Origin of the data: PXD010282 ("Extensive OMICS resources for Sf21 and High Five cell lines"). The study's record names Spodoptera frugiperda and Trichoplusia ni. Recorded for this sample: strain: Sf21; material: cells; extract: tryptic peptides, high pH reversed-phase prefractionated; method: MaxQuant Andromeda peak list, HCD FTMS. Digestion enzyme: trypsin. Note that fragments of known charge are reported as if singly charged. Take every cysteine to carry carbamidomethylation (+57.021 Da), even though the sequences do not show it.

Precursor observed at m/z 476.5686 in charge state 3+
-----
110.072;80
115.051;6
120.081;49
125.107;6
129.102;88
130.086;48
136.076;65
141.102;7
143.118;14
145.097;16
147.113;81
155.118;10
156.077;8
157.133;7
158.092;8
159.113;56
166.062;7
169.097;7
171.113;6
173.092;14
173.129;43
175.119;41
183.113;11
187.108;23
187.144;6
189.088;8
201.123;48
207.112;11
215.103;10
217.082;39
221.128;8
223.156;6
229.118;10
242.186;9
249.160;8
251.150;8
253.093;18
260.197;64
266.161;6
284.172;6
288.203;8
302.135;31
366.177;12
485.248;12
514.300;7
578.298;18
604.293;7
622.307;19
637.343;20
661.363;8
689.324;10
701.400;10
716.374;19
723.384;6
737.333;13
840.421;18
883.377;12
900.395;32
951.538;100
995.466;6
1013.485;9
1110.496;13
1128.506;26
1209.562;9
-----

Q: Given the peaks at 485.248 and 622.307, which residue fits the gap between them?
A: Delta = 137.059; match: histidine (H) (residue mass 137.059).

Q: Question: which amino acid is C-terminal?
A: Lysine (K).

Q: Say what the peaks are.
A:
y1 +K	147.113
y2 +H	284.172
y4 +SN	485.248
y5 +H	622.307
y6 +D	737.333
y7 +Y	900.395
y8 +L	1013.485
y9 +D	1128.506
b2 +LS	201.123
y1-H2O	129.102
y1-NH3	130.086
y2-H2O	266.161
y5-H2O	604.293
y7-NH3	883.377
y8-H2O	995.466
y9-H2O	1110.496
y10-H2O	1209.562
b2-H2O	183.113
a2	173.129
int SVD	302.135
immonium H	110.072
immonium Y	136.076

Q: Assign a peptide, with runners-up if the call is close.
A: LSVDLYDHSNHK
Assignment confidence: almost certain, 99%
Competing matches: none found

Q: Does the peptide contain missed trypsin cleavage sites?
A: None.

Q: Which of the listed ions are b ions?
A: b2.

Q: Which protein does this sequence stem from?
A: tRNA (Guanine-N(7)-)-methyltransferase non-catalytic subunit wuho (LOC126912713, A0A9R0EAS1, Spodoptera frugiperda), residues 17 to 28; it is shared, with other genes numbering 1.

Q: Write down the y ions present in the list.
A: y1, y2, y4, y5, y6, y7, y8 and y9.